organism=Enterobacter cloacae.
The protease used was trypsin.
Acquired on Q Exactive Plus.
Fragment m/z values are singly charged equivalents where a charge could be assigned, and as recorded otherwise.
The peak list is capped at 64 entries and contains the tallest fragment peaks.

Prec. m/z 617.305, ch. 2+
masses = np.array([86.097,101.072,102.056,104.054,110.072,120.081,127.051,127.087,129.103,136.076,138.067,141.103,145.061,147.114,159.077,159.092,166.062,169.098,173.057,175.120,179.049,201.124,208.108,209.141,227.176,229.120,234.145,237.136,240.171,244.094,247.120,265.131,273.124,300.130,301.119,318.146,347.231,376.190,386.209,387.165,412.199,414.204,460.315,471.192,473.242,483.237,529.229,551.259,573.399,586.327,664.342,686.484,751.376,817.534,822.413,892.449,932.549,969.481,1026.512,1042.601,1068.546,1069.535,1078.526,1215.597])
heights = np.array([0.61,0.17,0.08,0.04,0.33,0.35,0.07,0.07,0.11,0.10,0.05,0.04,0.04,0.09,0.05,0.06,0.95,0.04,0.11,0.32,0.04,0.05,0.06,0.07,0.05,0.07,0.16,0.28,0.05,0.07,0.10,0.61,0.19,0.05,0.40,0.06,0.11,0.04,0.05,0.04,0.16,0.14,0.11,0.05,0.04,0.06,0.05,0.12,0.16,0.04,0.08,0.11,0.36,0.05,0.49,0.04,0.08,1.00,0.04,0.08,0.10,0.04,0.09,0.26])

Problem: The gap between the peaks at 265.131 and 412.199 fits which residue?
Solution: For a gap of 147.068, the match is phenylalanine (F), with residue mass 147.068.

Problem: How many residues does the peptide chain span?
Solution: 10 residues in total.

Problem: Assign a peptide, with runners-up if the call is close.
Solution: [Formyl]-HVFASLFNDR
Match probability: 0.90
Close rivals: -

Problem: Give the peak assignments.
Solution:
m/z 969.481: y8
m/z 166.062: b1
m/z 265.131: b2
m/z 86.097: L/I immonium
m/z 822.413: y7
m/z 751.376: y6
m/z 120.081: F immonium
m/z 110.072: H immonium
m/z 175.120: y1
m/z 237.136: a2
m/z 273.124: y2-NH3
m/z 412.199: b3
m/z 551.259: y4
m/z 1068.546: y9
m/z 247.120: b2-H2O
m/z 664.342: y5
m/z 483.237: b4
m/z 138.067: a1
m/z 201.124: int. SL
m/z 159.077: int. AS
m/z 376.190: y6^2
m/z 387.165: y3-NH3

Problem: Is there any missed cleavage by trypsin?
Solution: There are none.

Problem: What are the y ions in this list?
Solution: y1, y4, y5, y6, y7, y8 and y9.